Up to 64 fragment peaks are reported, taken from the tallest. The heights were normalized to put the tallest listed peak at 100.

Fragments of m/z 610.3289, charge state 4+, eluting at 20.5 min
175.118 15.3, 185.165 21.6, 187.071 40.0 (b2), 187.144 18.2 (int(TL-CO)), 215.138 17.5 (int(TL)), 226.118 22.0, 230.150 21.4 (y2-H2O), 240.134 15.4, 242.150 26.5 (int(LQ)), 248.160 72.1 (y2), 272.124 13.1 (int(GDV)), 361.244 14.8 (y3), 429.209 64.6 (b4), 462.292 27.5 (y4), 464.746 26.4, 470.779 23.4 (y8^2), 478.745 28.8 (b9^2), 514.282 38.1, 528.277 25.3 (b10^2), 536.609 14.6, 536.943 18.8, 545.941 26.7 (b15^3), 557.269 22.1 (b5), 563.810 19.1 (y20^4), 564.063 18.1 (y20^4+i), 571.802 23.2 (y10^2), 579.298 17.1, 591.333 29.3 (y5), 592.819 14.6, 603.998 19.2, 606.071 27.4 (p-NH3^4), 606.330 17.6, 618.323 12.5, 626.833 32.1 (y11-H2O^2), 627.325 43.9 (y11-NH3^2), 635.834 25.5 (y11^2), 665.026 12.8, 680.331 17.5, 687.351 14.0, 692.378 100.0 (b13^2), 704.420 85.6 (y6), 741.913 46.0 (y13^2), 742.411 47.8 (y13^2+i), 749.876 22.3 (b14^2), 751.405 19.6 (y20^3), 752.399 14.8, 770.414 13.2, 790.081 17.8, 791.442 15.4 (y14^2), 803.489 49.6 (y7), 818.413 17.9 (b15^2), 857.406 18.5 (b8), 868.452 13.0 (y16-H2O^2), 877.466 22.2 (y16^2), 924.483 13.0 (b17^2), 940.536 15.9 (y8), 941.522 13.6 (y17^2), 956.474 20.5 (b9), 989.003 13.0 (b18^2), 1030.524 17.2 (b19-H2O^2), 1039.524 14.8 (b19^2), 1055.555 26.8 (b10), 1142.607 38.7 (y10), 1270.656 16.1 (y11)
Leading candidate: ADNKQKGDVVLQSDHVIETLTK
Probability correct: 0.99
Molecular formula: C104H176N30O37 | Error: +2.1 ppm | Intensity explained: 79% | Bonds covered: 17 of 21 | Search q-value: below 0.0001 | Neutral mass: 2437.286 Da

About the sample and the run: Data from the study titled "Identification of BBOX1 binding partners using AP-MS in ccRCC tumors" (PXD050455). The sample material stems from Homo sapiens. The proteins were cleaved with trypsin. Instrument: Q Exactive HF (fragmentation by HCD).